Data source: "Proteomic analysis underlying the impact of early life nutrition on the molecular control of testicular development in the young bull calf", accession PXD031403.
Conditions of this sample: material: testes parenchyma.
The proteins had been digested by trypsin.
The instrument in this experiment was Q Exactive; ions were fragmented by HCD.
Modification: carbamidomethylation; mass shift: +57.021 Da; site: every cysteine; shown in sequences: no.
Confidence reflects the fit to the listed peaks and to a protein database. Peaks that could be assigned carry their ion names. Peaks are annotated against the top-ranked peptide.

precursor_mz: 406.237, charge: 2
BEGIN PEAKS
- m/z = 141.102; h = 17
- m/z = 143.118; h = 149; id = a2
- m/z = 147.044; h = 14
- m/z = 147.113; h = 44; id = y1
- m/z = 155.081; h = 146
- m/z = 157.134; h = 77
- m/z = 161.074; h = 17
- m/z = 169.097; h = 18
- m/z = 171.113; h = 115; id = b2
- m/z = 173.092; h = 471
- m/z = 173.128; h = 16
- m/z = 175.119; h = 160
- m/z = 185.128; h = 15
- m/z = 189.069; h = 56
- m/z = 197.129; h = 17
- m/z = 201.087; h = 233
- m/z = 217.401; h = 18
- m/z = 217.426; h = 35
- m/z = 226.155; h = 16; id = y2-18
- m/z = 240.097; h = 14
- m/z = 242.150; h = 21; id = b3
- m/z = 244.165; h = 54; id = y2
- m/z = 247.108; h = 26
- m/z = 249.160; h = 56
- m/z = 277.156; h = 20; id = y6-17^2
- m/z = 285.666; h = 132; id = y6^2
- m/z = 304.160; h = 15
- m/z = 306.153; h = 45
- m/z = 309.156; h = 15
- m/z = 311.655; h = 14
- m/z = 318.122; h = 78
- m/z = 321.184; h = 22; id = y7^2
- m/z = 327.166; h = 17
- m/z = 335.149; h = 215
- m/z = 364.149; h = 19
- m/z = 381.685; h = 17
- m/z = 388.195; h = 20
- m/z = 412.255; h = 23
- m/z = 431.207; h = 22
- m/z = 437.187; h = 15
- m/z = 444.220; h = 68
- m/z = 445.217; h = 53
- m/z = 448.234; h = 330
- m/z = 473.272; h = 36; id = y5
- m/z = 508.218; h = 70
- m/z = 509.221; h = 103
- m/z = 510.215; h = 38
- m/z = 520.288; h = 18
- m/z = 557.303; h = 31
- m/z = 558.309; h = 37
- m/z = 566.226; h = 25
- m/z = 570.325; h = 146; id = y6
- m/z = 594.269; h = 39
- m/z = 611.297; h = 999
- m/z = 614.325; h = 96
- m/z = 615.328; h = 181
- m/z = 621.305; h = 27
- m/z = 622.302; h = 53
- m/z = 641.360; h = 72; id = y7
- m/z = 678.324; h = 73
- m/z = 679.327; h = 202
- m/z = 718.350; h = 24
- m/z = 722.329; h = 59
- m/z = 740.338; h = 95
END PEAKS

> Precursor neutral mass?
810.459 Da, from (m/z − 1.00728) × 2.

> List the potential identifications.
GLAPASAPK
Probability: 0.99

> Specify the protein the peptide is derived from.
Tyrosine-protein kinase receptor TYRO3 (TYRO3, A0A3Q1LRR9), residues 318 to 326.